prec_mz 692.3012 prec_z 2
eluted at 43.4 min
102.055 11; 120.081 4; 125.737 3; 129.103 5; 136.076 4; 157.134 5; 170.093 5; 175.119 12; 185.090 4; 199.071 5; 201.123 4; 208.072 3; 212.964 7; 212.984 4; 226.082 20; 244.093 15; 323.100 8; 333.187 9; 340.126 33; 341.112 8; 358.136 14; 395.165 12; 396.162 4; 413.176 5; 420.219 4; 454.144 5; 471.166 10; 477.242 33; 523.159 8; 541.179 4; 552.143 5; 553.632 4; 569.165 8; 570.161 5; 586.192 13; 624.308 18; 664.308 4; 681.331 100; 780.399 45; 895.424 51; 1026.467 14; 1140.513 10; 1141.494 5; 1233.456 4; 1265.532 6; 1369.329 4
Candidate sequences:
* ENNMDVGFGSGTR | 0.99
Molecular formula: C55H86N18O22S | Theoretical neutral mass: 1382.5885 Da | Error: -0.5 ppm | Matched intensity: 76% | Bonds covered: 10 of 12 | Protein: Aminopeptidase N (ANPEP, P79098) | Species: Bos taurus
Peak annotations:
681.331,y7
895.424,y9
780.399,y8
477.242,y5
340.126,b3-H2O
226.082,b2-H2O
624.308,y6
244.093,b2
358.136,b3
1026.467,y10
586.192,b5-H2O
175.119,y1
102.055,a1
1140.513,y11
471.166,b4-H2O
333.187,y3
341.112,b3-NH3
664.308,y7-NH3
120.081,immonium F
420.219,y4

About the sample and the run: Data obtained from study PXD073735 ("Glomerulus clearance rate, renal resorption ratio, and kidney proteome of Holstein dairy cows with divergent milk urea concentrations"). Species: Bos taurus. Experimental condition: strain: German Holstein; material: kidney cortex and medulla; medium: total mixed ration, 15% crude protein. Digestion protease: trypsin. Data were collected on Q Exactive HF.